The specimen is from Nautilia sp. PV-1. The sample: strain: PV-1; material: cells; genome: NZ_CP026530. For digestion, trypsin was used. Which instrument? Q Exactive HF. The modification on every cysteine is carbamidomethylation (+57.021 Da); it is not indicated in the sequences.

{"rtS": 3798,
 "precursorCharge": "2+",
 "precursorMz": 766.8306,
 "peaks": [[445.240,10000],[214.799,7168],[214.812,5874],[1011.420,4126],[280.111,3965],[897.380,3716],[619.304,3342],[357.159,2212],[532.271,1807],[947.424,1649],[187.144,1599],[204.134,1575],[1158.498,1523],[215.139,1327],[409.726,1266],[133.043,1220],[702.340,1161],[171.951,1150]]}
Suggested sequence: ITCFNMM[Oxidation]SSPGSGK
Chance of being right: 0.70
Other candidates: ITCFNM[Oxidation]MSSPGSGK (0.30)
These differ only in where the modification sits.
Source protein: Hydrogenase accessory protein HypB (hypB, B9L932) | Residues: 45-58 | Observed mass: 1531.647 Da
Assigned peaks, assuming the first: 133.043 is imm. C(cam); 187.144 is a2; 204.134 is y2; 215.139 is b2; 357.159 is b3-H2O; 445.240 is y5; 532.271 is y6; 619.304 is y7; 702.340 is y8-CH4SO; 897.380 is y9; 947.424 is y10-CH4SO; 1011.420 is y10; 1158.498 is y11